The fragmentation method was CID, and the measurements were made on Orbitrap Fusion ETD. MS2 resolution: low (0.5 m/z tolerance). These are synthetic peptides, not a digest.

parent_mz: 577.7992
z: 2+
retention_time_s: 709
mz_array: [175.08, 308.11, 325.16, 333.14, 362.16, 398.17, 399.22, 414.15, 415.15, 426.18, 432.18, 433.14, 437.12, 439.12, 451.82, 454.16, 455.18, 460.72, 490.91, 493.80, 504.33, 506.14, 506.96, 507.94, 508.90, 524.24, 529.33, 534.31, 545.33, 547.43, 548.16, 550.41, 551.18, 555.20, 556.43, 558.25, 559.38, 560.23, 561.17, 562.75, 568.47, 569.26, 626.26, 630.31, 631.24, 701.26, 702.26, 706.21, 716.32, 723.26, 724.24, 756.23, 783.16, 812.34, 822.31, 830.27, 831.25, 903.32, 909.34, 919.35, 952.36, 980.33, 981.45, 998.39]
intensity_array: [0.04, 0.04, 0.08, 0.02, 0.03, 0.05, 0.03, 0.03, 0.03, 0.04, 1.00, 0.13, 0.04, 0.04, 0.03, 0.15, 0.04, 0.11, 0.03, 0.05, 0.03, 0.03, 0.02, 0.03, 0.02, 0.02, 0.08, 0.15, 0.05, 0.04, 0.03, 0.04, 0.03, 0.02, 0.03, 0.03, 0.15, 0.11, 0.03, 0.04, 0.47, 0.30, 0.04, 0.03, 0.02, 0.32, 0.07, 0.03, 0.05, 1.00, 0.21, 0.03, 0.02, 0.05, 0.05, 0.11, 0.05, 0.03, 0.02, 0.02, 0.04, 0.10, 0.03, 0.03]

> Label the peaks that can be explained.
432.18: y4, 723.26: b7, 568.47: prec-H2O^2, 701.26: y7, 724.24: b7 isotope, 534.31: b5-NH3, 454.16: b4, 433.14: y4 isotope, 830.27: y8, 980.33: b10, 529.33: y10^2, 325.16: b3, 702.26: y7 isotope, 812.34: y8-H2O, 822.31: b8, 831.25: y8 isotope, 426.18: a4, 437.12: b4-NH3, 175.08: y1, 952.36: a10, 455.18: b4 isotope, 308.11: b3-NH3, 414.15: y4-H2O, 981.45: b10 isotope, 706.21: b7-NH3, 333.14: y3, 909.34: b9

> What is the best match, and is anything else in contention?
PAREPGDVSAR
Confidence in the match: high, 99%

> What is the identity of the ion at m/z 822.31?
That peak, m/z 822.31, is b8: the first 8 residues (PAREPGDV), charge 1+.